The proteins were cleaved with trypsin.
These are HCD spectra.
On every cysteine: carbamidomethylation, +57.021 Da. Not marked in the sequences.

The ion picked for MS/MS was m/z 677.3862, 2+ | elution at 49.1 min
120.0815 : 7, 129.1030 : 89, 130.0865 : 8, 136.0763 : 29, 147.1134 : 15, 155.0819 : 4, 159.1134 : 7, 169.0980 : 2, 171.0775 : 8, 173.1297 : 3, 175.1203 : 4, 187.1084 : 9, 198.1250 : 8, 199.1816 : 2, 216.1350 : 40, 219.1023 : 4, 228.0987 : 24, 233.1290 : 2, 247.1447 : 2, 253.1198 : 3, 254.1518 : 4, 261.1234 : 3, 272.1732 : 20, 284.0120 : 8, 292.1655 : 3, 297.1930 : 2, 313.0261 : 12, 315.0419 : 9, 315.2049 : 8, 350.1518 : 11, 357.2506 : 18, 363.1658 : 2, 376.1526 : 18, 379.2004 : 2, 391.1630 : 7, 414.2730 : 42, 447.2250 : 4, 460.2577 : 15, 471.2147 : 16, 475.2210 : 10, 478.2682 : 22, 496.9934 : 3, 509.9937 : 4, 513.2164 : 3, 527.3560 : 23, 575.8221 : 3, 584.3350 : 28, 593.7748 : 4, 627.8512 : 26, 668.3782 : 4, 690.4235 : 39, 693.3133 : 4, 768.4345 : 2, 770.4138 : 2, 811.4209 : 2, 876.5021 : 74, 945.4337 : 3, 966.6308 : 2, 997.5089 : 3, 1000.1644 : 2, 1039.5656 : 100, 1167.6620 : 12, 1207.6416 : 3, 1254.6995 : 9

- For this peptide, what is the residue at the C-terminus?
  Residue: lysine (K).

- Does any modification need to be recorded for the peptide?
  No.

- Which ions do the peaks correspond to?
  1039.5656 (y8); 129.1030 (y1-H2O); 876.5021 (y7); 414.2730 (y4); 216.1350 (internal-SK); 690.4235 (y6); 136.0763 (Y immonium); 584.3350 (y9++); 627.8512 (y10++); 527.3560 (y5); 478.2682 (b4); 357.2506 (y3); 147.1134 (y1); 460.2577 (b4-H2O); 1167.6620 (y9); 350.1518 (internal-YW); 1254.6995 (y10); 187.1084 (b2); 130.0865 (y1-NH3); 315.2049 (b3); 198.1250 (internal-SK-H2O); 159.1134 (a2); 155.0819 (internal-GP); 668.3782 (prec-H2O++); 513.2164 (internal-YWY); 575.8221 (y9-NH3++); 292.1655 (internal-KY); 297.1930 (b3-H2O); 169.0980 (b2-H2O); 379.2004 (internal-SKY)

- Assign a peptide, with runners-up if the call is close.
    VSKYWYLGPLK (confidence 99%)

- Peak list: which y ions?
  y1, y3, y4, y5, y6, y7, y8, y9 and y10.

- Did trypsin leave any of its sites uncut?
  1, C-terminal to K3.

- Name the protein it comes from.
  Acylglycerol kinase, mitochondrial (AGK, Q53H12), residues 221 to 231.